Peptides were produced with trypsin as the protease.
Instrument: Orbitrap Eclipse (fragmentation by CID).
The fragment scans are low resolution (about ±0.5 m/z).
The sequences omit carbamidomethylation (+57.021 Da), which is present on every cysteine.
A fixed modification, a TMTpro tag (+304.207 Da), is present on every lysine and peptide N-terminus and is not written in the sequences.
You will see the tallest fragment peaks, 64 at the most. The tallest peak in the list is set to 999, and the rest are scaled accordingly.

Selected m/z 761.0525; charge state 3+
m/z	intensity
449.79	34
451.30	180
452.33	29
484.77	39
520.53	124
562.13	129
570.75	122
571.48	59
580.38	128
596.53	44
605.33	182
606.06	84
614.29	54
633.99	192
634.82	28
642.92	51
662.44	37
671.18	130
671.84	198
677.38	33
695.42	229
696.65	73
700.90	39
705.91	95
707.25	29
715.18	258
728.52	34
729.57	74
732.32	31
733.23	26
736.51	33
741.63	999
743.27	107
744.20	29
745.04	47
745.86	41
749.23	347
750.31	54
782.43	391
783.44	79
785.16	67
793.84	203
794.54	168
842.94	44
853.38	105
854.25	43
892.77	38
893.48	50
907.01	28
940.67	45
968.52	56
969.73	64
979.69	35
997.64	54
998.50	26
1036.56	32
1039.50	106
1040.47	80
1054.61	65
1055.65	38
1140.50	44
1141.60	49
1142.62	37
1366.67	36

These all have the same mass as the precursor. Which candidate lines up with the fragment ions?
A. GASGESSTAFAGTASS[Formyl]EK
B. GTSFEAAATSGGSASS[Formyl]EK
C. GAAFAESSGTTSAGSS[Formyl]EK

Best fit: B
How many b and y ions match? 10 for A, 14 for B and 6 for C.

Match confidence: 0.90
Ions assigned: y1 (451.30); y2 (580.38); y3 (695.42); y4 (782.43); y5 (853.38); y7 (997.64); y8 (1054.61); y9 (1141.60); y13++ (728.52); b7 (968.52); b8 (1039.50); b8++ (520.53); b9 (1140.50); b9++ (570.75); b10++ (614.29); b11++ (642.92); b12++ (671.18); b13++ (715.18); b15++ (793.84); y3-H2O (677.38); y8-H2O (1036.56); y12-H2O (1366.67); b10-H2O++ (605.33); b11-H2O++ (633.99); b13-H2O++ (705.91); b14-H2O++ (741.63); y1 isotope (452.33); y4 isotope (783.44); y5 isotope (854.25); y7 isotope (998.50); b8 isotope (1040.47); y8 isotope (1055.65); y9 isotope (1142.62)